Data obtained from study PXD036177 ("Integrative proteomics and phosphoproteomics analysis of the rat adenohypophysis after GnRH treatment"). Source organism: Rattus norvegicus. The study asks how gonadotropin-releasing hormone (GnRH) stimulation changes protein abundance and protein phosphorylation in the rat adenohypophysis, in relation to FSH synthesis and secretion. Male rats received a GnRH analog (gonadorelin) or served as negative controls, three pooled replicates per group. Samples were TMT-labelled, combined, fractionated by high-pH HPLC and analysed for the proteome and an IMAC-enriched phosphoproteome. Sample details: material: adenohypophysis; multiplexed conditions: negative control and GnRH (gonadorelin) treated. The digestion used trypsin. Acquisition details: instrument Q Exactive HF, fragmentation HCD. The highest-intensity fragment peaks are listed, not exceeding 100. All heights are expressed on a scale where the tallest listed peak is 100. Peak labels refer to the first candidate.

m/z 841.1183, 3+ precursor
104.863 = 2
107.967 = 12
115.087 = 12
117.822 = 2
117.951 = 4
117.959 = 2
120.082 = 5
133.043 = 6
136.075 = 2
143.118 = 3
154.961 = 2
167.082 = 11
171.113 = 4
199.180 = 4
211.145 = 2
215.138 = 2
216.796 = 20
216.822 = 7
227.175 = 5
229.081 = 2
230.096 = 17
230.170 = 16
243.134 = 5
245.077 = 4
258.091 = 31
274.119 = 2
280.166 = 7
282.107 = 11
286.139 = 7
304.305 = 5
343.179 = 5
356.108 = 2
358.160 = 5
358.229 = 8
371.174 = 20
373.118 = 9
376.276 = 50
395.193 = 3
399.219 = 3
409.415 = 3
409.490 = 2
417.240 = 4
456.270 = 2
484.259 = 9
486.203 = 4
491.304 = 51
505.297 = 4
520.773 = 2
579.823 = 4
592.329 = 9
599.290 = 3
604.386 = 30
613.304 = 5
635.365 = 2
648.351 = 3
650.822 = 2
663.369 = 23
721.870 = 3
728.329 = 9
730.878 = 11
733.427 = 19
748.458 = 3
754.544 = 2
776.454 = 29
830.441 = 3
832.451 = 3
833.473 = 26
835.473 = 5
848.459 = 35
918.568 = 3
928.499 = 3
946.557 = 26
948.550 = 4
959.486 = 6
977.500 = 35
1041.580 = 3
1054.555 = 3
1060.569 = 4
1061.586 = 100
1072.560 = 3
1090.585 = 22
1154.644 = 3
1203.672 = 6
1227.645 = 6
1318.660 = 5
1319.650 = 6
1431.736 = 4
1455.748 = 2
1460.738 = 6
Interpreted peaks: 376.276: y1 +K[TMT6plex], 491.304: y2 +D, 604.386: y3 +L, 733.427: y4 +E, 848.459: y5 +D, 977.500: y6 +E, 1090.585: y7 +L, 1203.672: y8 +L, 1460.738: y10 +PC[Carbamidomethyl], 730.878: y10++, 358.229: b1 +[TMT6plex]-Q, 505.297: b2 +F, 592.329: b3 +S, 663.369: b4 +A, 776.454: b5 +L, 833.473: b6 +G, 946.557: b7 +L, 1061.586: b8 +D, 1318.660: b10 +PC[Carbamidomethyl], 1431.736: b11 +L, 830.441: y5-H2O, 959.486: y6-H2O, 1072.560: y7-H2O, 721.870: y10-H2O++, 748.458: a5, 918.568: a7, 143.118: internal LG-CO, 171.113: internal LG, 199.180: internal LL-CO, 215.138: internal LE-CO, 227.175: internal LL, 230.096: internal PC[Carbamidomethyl]-CO, 243.134: internal LE, 245.077: internal ED, 258.091: internal PC[Carbamidomethyl], 286.139: internal GLD, 358.160: internal LED, 371.174: internal PC[Carbamidomethyl]L, 373.118: internal DPC[Carbamidomethyl], 484.259: internal PC[Carbamidomethyl]LL, 486.203: internal LDPC[Carbamidomethyl], 613.304: internal PC[Carbamidomethyl]LLE, 728.329: internal PC[Carbamidomethyl]LLED, 120.082: imm F, 133.043: imm C(cam), 230.170: cleaved tag
Best candidate: [TMT6plex]-QFSALGLDPC[Carbamidomethyl]LLEDELDK[TMT6plex] [99%]
Mods: a TMT 6/10/11-plex tag on the N-terminus, carbamidomethylation on C10 and a TMT 6/10/11-plex tag on K18
Elemental formula: C106[13C]8H183N23[15N]2O36S
Monoisotopic mass: 2520.3187 Da
Explained intensity: 78%
Cleavages seen: 16 of 17
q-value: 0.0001
Protein: Sodium-dependent neutral amino acid transporter SLC6A17 (Slc6a17, P31662)
Location: 416-433
Organism: Rattus norvegicus
Neutral mass: 2520.333 Da
Order not fixed by the main ion series: P9-C10